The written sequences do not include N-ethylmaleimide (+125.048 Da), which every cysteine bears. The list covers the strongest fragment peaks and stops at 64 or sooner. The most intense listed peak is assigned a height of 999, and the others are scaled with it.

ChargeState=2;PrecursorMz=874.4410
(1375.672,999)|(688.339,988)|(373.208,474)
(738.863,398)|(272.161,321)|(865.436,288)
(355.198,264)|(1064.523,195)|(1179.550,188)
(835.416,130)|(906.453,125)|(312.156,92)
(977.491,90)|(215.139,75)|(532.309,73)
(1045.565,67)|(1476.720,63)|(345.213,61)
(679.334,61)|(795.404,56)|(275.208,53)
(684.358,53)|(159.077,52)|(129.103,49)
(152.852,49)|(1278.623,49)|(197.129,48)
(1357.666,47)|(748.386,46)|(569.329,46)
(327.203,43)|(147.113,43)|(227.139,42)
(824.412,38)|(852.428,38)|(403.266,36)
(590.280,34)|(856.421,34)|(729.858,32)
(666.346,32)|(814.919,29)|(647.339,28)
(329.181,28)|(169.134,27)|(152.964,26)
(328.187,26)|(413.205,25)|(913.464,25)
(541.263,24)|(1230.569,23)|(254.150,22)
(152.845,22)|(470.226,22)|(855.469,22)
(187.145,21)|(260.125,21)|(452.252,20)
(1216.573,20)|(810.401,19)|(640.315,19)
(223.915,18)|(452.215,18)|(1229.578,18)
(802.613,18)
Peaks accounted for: y1 +K (147.113), y2 +K (275.208), y3 +Q (403.266), y4 +E (532.309), y5 +D (647.339), y6 +T (748.386), y7 +S (835.416), y8 +A (906.453), y9 +A (977.491), y10 +S (1064.523), y11 +D (1179.550), y11^2 (590.280), y12 +V (1278.623), y13 +P (1375.672), y13^2 (688.339), y14 +T (1476.720), y14^2 (738.863), y15^2 +L (795.404), b2 +TG (159.077), b3 +L (272.161), b4 +T (373.208), b6 +PV (569.329), b7 +D (684.358), b10 +SAA (913.464), b13 +STD (1216.573), y1-H2O (129.103), y13-H2O (1357.666), y13-H2O^2 (679.334), y14-H2O^2 (729.858), y16-H2O^2 (814.919), b3-H2O (254.150), b4-H2O (355.198), b5-H2O (452.252), b7-H2O (666.346), b9-H2O (824.412), a4 (345.213), parent-H2O^2 (865.436), int. PV-CO (169.134), int. LT-CO (187.145), int. PV (197.129), int. LT (215.139), int. AST (260.125), int. PVD (312.156), int. TPVD (413.205), int. PVDSA (470.226), int. PVDSAA (541.263)
Ranked matches: {"TGLTPVDSAASTDEQKK": "99%"}
Mods: none; Error: +2.2 ppm; Share of listed intensity explained: 92%; Bonds covered: 15 of 16; Protein match: GH11341p (Rpn5, Q9V3Z4); Position in protein: 257-273; Measured neutral mass: 1746.867 Da

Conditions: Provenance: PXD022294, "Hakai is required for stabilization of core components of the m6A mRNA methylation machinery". The sample was taken from Drosophila melanogaster. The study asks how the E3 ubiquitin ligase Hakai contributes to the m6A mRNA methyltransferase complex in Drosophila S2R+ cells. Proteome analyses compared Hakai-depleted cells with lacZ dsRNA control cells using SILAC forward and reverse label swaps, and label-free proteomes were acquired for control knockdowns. Recorded for this sample: strain: S2R+; material: cells; silac mix: Hakai knockdown (heavy) vs lacZ control knockdown (light), forward. The protein sample was treated with trypsin for digestion. The instrument was Q Exactive Plus, and the fragmentation method was HCD.